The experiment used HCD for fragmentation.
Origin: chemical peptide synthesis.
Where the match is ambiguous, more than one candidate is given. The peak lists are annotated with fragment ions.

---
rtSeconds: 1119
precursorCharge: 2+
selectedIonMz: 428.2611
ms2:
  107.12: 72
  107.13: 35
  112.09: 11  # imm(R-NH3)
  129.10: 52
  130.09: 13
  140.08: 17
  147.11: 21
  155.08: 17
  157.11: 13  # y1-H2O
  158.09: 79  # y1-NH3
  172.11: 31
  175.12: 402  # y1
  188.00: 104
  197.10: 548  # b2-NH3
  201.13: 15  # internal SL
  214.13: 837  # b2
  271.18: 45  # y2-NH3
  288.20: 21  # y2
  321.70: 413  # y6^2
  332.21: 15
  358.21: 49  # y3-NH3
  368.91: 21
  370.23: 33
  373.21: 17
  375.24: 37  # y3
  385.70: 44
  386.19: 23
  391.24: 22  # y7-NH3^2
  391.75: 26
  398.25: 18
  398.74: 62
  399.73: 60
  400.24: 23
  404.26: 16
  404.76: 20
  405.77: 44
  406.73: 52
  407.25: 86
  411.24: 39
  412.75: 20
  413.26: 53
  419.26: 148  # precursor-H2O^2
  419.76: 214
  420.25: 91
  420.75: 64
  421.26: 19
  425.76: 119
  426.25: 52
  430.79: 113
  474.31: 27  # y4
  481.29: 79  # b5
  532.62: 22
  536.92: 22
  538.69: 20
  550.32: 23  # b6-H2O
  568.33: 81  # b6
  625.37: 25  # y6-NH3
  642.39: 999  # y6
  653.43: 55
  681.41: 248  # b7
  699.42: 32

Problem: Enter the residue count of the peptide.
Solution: 8 residues in total.

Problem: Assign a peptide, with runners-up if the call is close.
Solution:
- GRPAVSLR (98%)

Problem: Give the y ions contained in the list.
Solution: y1, y2, y3, y4 and y6.

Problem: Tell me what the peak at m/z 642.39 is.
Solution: The peak at m/z 642.39 is assigned to y6, which represents the last 6 residues (PAVSLR), charge 1+.

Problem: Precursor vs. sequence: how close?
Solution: The error is -1.2 ppm relative to the theoretical m/z of 428.2616.